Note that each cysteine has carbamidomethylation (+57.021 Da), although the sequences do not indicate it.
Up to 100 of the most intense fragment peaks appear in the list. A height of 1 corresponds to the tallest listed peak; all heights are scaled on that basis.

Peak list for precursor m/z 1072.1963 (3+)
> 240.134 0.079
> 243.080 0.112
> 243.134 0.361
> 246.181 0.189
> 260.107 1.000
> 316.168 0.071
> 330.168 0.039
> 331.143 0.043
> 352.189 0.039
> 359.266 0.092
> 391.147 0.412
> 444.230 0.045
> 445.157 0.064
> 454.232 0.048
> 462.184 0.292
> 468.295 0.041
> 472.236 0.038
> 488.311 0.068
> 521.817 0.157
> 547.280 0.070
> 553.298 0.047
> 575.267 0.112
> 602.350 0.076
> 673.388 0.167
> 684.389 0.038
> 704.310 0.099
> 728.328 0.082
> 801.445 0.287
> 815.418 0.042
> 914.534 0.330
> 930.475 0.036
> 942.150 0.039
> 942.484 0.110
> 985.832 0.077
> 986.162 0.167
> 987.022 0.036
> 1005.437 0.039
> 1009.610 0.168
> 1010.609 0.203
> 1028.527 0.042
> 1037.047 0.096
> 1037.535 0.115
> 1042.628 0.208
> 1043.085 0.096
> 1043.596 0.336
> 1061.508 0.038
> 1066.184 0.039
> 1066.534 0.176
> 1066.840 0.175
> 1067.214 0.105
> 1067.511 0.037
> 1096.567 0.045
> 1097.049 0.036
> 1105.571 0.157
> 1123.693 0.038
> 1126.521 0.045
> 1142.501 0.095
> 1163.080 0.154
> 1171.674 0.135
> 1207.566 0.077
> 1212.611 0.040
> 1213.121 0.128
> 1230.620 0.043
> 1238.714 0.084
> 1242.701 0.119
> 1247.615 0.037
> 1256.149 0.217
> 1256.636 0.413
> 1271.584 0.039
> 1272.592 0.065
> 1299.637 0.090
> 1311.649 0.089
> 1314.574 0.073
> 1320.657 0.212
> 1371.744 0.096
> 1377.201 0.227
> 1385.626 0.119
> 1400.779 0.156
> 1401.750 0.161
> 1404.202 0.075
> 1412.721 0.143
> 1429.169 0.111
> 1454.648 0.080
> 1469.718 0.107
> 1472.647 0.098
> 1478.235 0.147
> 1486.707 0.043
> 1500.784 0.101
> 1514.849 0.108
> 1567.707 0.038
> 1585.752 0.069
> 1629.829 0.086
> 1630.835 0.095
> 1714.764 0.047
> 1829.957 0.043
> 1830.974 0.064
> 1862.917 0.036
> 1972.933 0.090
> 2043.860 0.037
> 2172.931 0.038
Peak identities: b2-17 = 243.08 | internal LE = 243.13 | y2 = 246.18 | b2 = 260.11 | internal MAL = 316.17 | internal LES = 330.17 | internal QMA = 331.14 | y3 = 359.27 | b3 = 391.15 | internal QMAL = 444.23 | b4-17 = 445.16 | b4 = 462.18 | y4 = 488.31 | y9^2 = 521.82 | b5 = 575.27 | y5 = 602.35 | y6 = 673.39 | b6 = 704.31 | b14-17^2 = 728.33 | y7 = 801.45 | y14^2 = 815.42 | y8 = 914.53 | y26^3 = 942.15 | y17-17^2 = 942.48 | y27^3 = 985.83 | y27^3 M+1 = 986.16 | b9 = 1005.44 | y19-17^2 = 1028.53 | y19^2 = 1037.05 | y9 = 1042.63 | prec-18^3 = 1066.18 | prec-17^3 = 1066.53 | y20-18^2 = 1096.57 | y20-17^2 = 1097.05 | y20^2 = 1105.57 | b10 = 1142.50 | y21^2 = 1163.08 | y10 = 1171.67 | b22^2 = 1207.57 | y22^2 = 1212.61 | y11 = 1242.70 | y23-17^2 = 1247.62 | y23^2 = 1256.15 | b23^2 = 1271.58 | y24-18^2 = 1311.65 | b12 = 1314.57 | y24^2 = 1320.66 | y12 = 1371.74 | y25^2 = 1377.20 | b13 = 1385.63 | y26-17^2 = 1404.20 | y26^2 = 1412.72 | b14-18 = 1454.65 | y27-17^2 = 1469.72 | b14 = 1472.65 | y27^2 = 1478.24 | y13 = 1500.78 | b15-18 = 1567.71 | b15 = 1585.75 | y14 = 1629.83 | y14 M+1 = 1630.84 | b16 = 1714.76 | y16 = 1829.96 | y16 M+1 = 1830.97 | b20 = 2172.93
Best hit: MQMALESVDHTAASIEEEAEKIQANELVK [secure, 99%]
Monoisotopic mass: 3213.5533 Da; Precursor mass error: +4.3 ppm; Cleavages seen: 25 of 28; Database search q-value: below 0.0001; Protein match: PspA/IM30 family protein (MXAN_5703, Q1D0I2); Position in protein: 184-212; Order not fixed by the main ion series: M1-Q2, T11-A12, V28-K29

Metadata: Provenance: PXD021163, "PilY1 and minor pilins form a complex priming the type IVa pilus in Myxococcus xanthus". The biological material was derived from Myxococcus xanthus DK 1622. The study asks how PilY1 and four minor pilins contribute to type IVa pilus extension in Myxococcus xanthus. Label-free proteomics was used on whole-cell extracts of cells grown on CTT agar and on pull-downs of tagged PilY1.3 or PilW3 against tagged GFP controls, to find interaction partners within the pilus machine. Sample details: strain: DK1622 derivative. The peptides come from proteins digested with trypsin. Acquired on Q Exactive.